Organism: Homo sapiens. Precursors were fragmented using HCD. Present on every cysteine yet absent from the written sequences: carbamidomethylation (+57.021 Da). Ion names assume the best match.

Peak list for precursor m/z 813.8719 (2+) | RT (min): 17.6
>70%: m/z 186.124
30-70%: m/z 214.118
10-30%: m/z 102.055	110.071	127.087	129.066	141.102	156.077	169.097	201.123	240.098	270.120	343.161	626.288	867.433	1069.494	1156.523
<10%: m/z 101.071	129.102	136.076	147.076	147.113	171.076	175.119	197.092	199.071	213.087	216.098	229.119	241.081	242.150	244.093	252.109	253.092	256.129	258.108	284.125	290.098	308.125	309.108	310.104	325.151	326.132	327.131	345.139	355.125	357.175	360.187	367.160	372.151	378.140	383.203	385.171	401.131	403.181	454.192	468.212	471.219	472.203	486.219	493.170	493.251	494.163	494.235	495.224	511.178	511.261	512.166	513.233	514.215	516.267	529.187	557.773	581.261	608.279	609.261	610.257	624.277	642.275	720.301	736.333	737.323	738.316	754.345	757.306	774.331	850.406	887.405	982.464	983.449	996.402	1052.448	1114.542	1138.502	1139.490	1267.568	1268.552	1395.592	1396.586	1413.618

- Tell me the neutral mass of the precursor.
  1625.729 Da, obtained as 2 × (m/z − 1.00728).

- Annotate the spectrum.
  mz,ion
186.124,a2
214.118,b2
343.161,b3
156.077,y1
270.120,y2
1156.523,y10
240.098,EQ-H2O internal
626.288,y5
1069.494,y9
867.433,y7
110.071,imm(H)
102.055,imm(E)
201.123,VE-CO internal
383.203,y3
494.235,y4-NH3
982.464,y8
327.131,EQS-H2O internal
1413.618,y12
258.108,EQ internal
737.323,y6-NH3
754.345,y6
197.092,b2-NH3
229.119,VE internal
511.261,y4
244.093,QD internal
253.092,y2-NH3
252.109,y2-H2O
357.175,VEQ internal
326.132,b3-NH3
101.071,imm(Q)
1139.490,y10-NH3
736.333,y6-H2O
1396.586,y12-NH3
493.251,y4-H2O
325.151,b3-H2O
290.098,SSD internal
472.203,DLQD internal
609.261,y5-NH3
983.449,b9-H2O
242.150,LQ internal
471.219,b4
216.098,QS internal
403.181,SSDL internal
454.192,b4-NH3
1138.502,y10-H2O
345.139,EQS internal
850.406,y7-NH3
372.151,QDQ internal
608.279,y5-H2O

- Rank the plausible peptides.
  NVEQSSDLQDQLNH (confidence 99%)

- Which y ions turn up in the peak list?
  y1, y2, y3, y4, y5, y6, y7, y8, y9, y10 and y12.

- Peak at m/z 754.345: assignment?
  What appears at m/z 754.345 is y6, namely the last 6 residues (QDQLNH), charge 1+.

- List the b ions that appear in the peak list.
  b2, b3 and b4.